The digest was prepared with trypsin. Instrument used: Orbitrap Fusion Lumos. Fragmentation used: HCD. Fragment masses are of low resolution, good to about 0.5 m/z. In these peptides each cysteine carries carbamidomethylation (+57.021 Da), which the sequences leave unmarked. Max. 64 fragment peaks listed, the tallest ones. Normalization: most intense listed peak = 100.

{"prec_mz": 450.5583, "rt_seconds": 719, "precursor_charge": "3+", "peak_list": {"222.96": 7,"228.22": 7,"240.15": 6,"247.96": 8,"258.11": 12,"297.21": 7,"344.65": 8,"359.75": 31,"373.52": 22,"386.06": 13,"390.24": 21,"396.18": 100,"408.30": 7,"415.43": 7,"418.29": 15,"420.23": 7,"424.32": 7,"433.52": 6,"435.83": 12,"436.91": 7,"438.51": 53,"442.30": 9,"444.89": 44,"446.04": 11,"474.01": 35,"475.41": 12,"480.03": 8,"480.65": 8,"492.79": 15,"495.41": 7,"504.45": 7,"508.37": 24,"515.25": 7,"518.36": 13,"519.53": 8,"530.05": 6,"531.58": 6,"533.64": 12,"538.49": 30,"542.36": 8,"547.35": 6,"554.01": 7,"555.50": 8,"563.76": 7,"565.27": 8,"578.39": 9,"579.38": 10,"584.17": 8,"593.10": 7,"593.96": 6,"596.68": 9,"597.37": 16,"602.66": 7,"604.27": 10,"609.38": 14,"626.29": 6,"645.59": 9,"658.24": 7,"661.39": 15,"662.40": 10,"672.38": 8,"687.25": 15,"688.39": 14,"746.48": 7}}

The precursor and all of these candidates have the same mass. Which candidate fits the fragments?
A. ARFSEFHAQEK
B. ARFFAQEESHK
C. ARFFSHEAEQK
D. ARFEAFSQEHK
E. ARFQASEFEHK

ARFFSHEAEQK, listed as C.

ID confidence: firm, 98%
Assignments:
| m/z | ion |
|---|---|
| 228.22 | b2 |
| 258.11 | y2-NH3 |
| 438.51 | b7++ |
| 444.89 | precursor-H2O+++ |
| 474.01 | b8++ |
| 475.41 | y4 |
| 538.49 | b9++ |
| 604.27 | y5 |
| 609.38 | b5 |
| 746.48 | b6 |